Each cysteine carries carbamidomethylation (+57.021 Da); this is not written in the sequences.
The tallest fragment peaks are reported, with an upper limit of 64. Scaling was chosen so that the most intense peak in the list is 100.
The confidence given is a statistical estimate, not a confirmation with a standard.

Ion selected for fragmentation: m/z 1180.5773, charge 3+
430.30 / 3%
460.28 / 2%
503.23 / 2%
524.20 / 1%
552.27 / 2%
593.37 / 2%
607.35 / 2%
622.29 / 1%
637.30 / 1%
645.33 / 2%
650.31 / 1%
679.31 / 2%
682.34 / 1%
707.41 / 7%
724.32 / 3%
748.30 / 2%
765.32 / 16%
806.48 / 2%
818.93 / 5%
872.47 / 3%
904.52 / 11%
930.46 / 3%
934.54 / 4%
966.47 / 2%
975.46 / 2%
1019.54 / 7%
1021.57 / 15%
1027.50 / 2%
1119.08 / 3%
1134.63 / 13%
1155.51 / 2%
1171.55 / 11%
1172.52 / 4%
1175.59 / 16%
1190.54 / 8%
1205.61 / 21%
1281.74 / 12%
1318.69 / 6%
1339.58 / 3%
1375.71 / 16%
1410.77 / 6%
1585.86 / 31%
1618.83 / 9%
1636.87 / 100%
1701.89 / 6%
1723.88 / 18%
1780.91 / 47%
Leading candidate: GLDGVGEGNDLYPGGQYFDPLGLADDPVTFAELK, 90%
Theoretical neutral mass: 3538.6780 Da
Precursor mass error: +9.1 ppm
Cleavages seen: 9 of 33
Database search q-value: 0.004
Specificity: one end was not made by the enzyme
Stretches of unproven order: G1-Y12, P13-D19, P20-L21, A24-D25, P27-T29, A31-K34
Marked peaks:
430.30 / 3% ?
460.28 / 2% y4
503.23 / 2% int. PGGQY
524.20 / 1% ?
552.27 / 2% ?
593.37 / 2% ?
607.35 / 2% y5
622.29 / 1% ?
637.30 / 1% ?
645.33 / 2% int. PVTFAE
650.31 / 1% ?
679.31 / 2% ?
682.34 / 1% ?
707.41 / 7% ?
724.32 / 3% ?
748.30 / 2% ?
765.32 / 16% ?
806.48 / 2% ?
818.93 / 5% ?
872.47 / 3% ?
904.52 / 11% y8
930.46 / 3% ?
934.54 / 4% ?
966.47 / 2% ?
975.46 / 2% ?
1019.54 / 7% y9
1021.57 / 15% ?
1027.50 / 2% ?
1119.08 / 3% ?
1134.63 / 13% ?
1155.51 / 2% ?
1171.55 / 11% ?
1172.52 / 4% b12-H2O
1175.59 / 16% y22^2
1190.54 / 8% b12
1205.61 / 21% y11
1281.74 / 12% ?
1318.69 / 6% y12
1339.58 / 3% ?
1375.71 / 16% y13
1410.77 / 6% ?
1585.86 / 31% y15
1618.83 / 9% ?
1636.87 / 100% ?
1701.89 / 6% ?
1723.88 / 18% ?
1780.91 / 47% ?

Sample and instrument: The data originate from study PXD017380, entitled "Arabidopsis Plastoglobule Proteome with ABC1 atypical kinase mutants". Sample source (organism): Arabidopsis thaliana. Proteolytic enzyme: trypsin. For these measurements the instrument was Q Exactive.